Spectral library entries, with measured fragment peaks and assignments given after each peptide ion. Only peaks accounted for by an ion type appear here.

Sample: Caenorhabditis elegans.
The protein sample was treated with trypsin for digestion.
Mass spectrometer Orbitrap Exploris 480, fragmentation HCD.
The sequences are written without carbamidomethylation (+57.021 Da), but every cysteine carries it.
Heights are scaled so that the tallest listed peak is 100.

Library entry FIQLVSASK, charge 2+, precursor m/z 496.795
120.080 89 [imm F]
129.102 14 [y1-H2O]
130.086 5 [y1-NH3]
147.112 9 [y1]
214.154 5 [int. IQ-CO]
233.164 100 [a2]
234.142 12 [y2]
242.149 11 [int. IQ]
261.158 16 [b2]
305.180 9 [y3]
341.217 5 [int. QLV]
357.709 16 [y7-H2O++]
389.216 12 [b3]
392.213 32 [y4]
491.281 22 [y5]
604.364 31 [y6]
714.414 12 [y7-H2O]
715.397 37 [y7-NH3]
732.421 55 [y7]
845.498 7 [y8]
P(correct): 0.90

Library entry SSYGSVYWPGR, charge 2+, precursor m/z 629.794
136.075 100 [imm Y]
147.076 10 [a2]
175.070 10 [b2]
175.119 11 [y1]
312.166 7 [y3-NH3]
320.123 9 [b3-H2O]
329.191 36 [y3]
515.272 21 [y4]
678.332 53 [y5]
760.374 7 [y6-NH3]
777.396 24 [y6]
864.438 18 [y7]
921.451 55 [y8]
1084.520 12 [y9]
P(correct): 0.99